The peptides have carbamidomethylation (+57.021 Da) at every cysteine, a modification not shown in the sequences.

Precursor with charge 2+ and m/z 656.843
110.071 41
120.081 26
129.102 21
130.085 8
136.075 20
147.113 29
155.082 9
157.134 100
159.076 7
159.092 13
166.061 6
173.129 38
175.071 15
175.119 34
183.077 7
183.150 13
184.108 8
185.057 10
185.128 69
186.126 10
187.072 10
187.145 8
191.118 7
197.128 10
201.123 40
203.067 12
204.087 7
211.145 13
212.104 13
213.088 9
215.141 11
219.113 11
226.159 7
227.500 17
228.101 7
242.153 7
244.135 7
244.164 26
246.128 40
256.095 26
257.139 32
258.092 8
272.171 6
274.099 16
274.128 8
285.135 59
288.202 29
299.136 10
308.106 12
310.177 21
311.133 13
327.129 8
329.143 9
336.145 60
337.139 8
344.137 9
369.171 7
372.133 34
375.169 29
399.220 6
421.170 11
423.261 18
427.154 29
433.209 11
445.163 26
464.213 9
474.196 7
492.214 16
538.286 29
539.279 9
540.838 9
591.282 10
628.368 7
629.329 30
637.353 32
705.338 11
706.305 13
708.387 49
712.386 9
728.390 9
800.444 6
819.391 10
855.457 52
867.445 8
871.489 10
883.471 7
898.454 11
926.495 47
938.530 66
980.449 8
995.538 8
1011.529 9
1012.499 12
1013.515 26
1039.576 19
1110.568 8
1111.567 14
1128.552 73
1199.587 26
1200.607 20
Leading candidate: LAN[Deamidated]SAFAVDLYK - confident
PTMs: deamidation on N3
Theoretical neutral mass: 1311.6711 Da
Explained intensity: 35%
Backbone bonds with an ion: 11 of 11
Peaks accounted for: 147.113 [y1], 310.177 [y2], 423.261 [y3], 538.286 [y4], 637.353 [y5], 708.387 [y6], 855.457 [y7], 926.495 [y8], 1013.515 [y9], 1128.552 [y10], 1199.587 [y11], 185.128 [b2], 129.102 [y1-H2O], 130.085 [y1-NH3], 369.171 [b4-H2O], 157.134 [a2], 399.220 [int. AVDL], 421.170 [int. N[Deamidated]SAF], 433.209 [int. FAVD], 120.081 [F immonium], 136.075 [Y immonium]

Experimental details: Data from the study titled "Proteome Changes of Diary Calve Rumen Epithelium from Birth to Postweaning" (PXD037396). The biological material was derived from Bos taurus. The sample: strain: Holstein; material: rumen epithelium. Digest: trypsin. Setup: Q Exactive HF, HCD.